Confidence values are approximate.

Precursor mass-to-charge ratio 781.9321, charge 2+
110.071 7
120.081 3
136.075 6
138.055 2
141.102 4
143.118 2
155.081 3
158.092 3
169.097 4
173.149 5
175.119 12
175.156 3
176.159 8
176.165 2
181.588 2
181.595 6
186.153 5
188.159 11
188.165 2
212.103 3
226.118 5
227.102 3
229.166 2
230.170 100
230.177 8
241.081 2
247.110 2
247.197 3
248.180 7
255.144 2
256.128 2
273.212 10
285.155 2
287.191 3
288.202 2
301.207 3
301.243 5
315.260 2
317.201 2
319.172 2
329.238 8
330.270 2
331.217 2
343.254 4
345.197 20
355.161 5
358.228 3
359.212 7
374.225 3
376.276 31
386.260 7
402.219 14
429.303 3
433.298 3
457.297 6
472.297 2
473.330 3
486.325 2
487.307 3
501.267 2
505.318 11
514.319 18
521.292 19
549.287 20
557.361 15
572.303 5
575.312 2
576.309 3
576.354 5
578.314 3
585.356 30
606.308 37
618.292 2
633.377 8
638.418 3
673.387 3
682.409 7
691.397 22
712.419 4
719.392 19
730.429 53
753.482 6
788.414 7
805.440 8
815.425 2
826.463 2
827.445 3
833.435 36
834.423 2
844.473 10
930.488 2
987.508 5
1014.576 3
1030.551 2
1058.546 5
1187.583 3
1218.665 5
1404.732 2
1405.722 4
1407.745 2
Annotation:
376.276 → y1
505.318 → y2
576.354 → y3
633.377 → y4
730.429 → y5
844.473 → y6
1014.576 → y8
1218.665 → y10
345.197 → b1
402.219 → b2
549.287 → b3
606.308 → b4
719.392 → b5
833.435 → b6
930.488 → b7
987.508 → b8
1058.546 → b9
1187.583 → b10
487.307 → y2-H2O
712.419 → y5-H2O
826.463 → y6-H2O
827.445 → y6-NH3
815.425 → b6-H2O
317.201 → a1
374.225 → a2
521.292 → a3
578.314 → a4
691.397 → a5
805.440 → a6
1030.551 → a9
155.081 → internal-PG
212.103 → internal-NP
226.118 → internal-PGA
285.155 → internal-GLN
355.161 → internal-PGAE
120.081 → imm F
230.170 → intact tag
Peptide: (tmt)-DGFGLNPGAEK(tmt)
Posterior probability: 99%
Formula: C64[13C]8H113N15[15N]2O21 | Theoretical neutral mass: 1561.8506 Da | Precursor mass error: -0.6 ppm | Share of listed intensity explained: 61% | Neutral mass: 1561.850 Da | Order taken from the database: none

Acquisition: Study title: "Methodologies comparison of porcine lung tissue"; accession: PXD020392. Species of origin: Sus scrofa domesticus. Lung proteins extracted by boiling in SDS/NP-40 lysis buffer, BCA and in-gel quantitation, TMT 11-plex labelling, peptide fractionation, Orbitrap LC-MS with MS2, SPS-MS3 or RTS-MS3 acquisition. Experimental condition: material: lung tissue; tmt mix: control and hydrogen sulfide inhalation lung samples; fraction: fraction 4. Protease: trypsin. Recorded with HCD fragmentation (instrument: Orbitrap Fusion Lumos).